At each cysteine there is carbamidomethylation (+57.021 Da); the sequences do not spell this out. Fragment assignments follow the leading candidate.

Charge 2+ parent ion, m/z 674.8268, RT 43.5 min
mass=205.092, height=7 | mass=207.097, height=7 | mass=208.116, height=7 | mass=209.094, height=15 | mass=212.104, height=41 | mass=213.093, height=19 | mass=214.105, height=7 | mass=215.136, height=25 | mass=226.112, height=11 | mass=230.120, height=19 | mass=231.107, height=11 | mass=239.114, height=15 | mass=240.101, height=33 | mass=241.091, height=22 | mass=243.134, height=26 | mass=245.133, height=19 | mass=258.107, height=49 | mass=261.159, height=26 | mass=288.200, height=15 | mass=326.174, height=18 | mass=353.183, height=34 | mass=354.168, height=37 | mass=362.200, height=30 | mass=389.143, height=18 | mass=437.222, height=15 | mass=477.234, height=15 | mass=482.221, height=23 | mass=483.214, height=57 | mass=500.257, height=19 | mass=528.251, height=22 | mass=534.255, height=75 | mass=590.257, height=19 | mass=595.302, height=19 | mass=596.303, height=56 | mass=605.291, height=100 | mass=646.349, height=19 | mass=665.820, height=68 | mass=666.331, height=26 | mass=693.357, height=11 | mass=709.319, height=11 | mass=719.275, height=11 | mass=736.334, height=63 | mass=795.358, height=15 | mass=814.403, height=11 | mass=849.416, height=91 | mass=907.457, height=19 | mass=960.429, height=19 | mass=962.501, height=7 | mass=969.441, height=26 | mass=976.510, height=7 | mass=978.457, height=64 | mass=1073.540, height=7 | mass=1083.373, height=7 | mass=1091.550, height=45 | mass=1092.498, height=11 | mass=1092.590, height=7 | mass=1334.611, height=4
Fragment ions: 261.16 [y2] | 362.20 [y3] | 477.23 [y4] | 534.26 [y5] | 605.29 [y6] | 736.33 [y7] | 849.42 [y8] | 978.46 [y9] | 1091.55 [y10] | 258.11 [b2] | 1073.54 [y10-H2O] | 240.10 [b2-H2O] | 353.18 [b3-H2O] | 354.17 [b3-NH3] | 482.22 [b4-H2O] | 483.21 [b4-NH3] | 595.30 [b5-H2O] | 596.30 [b5-NH3] | 969.44 [b9-H2O] | 665.82 [p-H2O++] | 243.13 [int(EL)] | 245.13 [int(LM)]
Peptide matches:
1) QELELMAGDTNK 0.99
Modifications: none | Molecular formula: C55H93N15O22S | Monoisotopic mass: 1347.6340 Da | Mass error: +3.7 ppm | Cleavages seen: 9 of 11 | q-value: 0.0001 | Residues whose order the peaks leave open: Q1-E2, N11-K12

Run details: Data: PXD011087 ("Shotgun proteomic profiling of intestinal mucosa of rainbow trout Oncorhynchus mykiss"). Taxonomy: Oncorhynchus mykiss. Conditions of this sample: material: posterior intestinal mucosa; treatment: mock exposure (sterile tryptic soya broth); time: 3 days post exposure; extract: FASP tryptic digest. Protein cleavage by trypsin. The mass spectrometer used for acquisition was TripleTOF 5600.